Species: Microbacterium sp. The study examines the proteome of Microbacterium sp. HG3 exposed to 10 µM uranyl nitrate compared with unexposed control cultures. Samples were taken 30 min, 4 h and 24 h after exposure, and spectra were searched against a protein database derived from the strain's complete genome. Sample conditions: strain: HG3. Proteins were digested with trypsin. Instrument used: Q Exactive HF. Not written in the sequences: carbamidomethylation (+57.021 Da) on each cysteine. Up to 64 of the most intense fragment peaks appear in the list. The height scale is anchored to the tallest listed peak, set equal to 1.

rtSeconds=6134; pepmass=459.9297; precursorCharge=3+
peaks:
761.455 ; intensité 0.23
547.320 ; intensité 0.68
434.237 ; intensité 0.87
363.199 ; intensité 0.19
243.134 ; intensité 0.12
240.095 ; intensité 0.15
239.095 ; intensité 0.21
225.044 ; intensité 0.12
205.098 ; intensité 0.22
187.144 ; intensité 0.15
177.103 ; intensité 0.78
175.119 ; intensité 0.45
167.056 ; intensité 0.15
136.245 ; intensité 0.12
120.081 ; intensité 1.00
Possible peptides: {"GFIEGITLLASTR": 0.50, "GFLEGITLLASTR": 0.50}
The I/L forms fit the peaks equally well.
Explained peaks for the leading candidate: [(120.081, "imm. F"), (434.237, "y4+"), (177.103, "a2+"), (547.320, "y5+"), (175.119, "y1+"), (761.455, "y7+"), (205.098, "b2+"), (363.199, "y3+"), (243.134, "internal IE")]